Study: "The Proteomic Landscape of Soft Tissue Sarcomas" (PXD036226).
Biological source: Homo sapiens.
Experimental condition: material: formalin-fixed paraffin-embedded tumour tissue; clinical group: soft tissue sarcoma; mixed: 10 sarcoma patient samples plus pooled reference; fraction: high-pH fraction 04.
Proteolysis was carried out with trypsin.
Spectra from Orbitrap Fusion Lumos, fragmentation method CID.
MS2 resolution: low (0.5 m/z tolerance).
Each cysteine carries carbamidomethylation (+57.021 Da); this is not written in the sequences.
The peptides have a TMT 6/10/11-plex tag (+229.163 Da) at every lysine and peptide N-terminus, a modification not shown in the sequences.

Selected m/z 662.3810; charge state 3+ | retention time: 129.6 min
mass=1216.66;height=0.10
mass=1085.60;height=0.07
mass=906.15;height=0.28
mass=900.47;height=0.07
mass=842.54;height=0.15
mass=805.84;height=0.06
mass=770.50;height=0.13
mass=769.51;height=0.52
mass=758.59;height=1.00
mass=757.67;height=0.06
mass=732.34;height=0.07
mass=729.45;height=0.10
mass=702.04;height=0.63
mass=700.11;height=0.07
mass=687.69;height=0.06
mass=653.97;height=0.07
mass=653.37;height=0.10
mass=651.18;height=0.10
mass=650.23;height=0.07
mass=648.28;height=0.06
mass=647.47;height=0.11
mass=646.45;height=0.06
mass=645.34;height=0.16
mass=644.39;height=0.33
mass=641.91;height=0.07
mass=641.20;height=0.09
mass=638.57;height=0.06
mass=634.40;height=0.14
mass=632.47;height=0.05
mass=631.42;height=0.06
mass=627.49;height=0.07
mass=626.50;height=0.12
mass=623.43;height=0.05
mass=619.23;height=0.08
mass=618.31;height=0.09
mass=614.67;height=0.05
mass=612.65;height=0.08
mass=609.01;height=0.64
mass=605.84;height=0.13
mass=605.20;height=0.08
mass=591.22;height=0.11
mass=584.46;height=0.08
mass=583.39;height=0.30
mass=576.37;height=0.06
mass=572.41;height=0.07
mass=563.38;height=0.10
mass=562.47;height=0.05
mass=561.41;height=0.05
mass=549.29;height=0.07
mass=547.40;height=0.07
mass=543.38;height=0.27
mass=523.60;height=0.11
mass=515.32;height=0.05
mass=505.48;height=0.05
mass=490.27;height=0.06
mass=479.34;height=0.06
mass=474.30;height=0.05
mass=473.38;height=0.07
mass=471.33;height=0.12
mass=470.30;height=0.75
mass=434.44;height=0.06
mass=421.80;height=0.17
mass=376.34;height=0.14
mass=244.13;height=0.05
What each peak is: 470.30 y4 | 583.39 y5 +L | 769.51 y6 +W | 900.47 y7 +M | 572.41 y9++ +DQ | 543.38 b3 +TVL | 729.45 b5 +DA | 842.54 b6 +I | 421.80 b6++ | 479.34 b7++ +D | 1085.60 b8 +Q | 1216.66 b9 +M | 609.01 b9++ | 702.04 b10++ +W | 758.59 b11++ +L | 906.15 b14++ +PVV | 563.38 y9-H2O++ | 471.33 y4 M+1 | 584.46 y5 M+1 | 770.50 y6 M+1
Likeliest peptide: TVLDAIDQMWLPVVR (confidence 99%)
Chemical formula: C88[13C]4H150N21[15N]O24S; Calculated monoisotopic mass: 1984.1019 Da; Precursor mass error: +9.7 ppm; Matched intensity: 61%; Cleavages seen: 9 of 14; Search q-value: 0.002; Cleavage: one end was not made by the enzyme; Stretches of unproven order: T1-L3, D4-A5, P12-V14